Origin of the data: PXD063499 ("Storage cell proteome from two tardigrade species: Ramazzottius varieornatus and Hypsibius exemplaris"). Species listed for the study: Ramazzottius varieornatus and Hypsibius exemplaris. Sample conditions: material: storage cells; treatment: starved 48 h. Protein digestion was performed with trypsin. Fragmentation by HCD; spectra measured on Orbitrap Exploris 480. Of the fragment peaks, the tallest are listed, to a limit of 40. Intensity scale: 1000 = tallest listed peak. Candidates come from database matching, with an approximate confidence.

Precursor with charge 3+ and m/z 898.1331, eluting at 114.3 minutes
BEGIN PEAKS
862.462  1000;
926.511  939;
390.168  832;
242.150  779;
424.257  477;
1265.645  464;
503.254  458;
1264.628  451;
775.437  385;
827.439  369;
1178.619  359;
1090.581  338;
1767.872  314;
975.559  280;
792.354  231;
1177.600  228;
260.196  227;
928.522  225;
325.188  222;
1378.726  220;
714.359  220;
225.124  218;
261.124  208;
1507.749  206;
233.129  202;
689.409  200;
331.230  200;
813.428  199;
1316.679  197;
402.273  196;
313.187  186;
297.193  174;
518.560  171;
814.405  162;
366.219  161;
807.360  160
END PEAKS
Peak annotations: 225.124 (b2-NH3) | 233.129 (PY-CO internal) | 242.150 (b2) | 260.196 (y2) | 261.124 (PY internal) | 313.187 (b3) | 325.188 (PGGI internal) | 331.230 (y3) | 390.168 (PYE internal) | 402.273 (y4) | 424.257 (PGGIV internal) | 503.254 (b4) | 714.359 (b7) | 775.437 (y8) | 827.439 (b8) | 862.462 (y9) | 926.511 (b9) | 975.559 (y10) | 1090.581 (y11) | 1177.600 (y12) | 1264.628 (y13)
Best candidate: IQAW[Trp->Kynurenin]PGGIVPYEISSDISSTNAAALK (90%)
PTMs: oxidation to kynurenine on W4 | Precursor mass error: +0.7 ppm | Bond coverage: 15 of 25 | Neutral mass: 2691.377 Da